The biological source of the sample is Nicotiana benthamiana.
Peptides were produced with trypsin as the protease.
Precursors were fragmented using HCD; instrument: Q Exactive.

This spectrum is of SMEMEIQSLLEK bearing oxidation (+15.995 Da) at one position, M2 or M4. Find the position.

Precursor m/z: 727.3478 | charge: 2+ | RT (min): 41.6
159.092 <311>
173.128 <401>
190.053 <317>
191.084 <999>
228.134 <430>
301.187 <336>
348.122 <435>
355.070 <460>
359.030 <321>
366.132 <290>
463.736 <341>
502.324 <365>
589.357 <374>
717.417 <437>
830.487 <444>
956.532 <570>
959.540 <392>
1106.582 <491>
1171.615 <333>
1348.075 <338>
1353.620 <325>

The position is M4, as in SMEM(ox)EIQSLLEK. When tested against b3 at 348.122 and y9 at 1106.582, the placement at M4 holds and the placement at M2 does not.

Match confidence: confident
Ion assignments: 502.32 (y4), 589.36 (y5), 717.42 (y6), 959.54 (y8), 1106.58 (y9), 348.12 (b3), 1171.62 (y10-CH4SO), 191.08 (a2)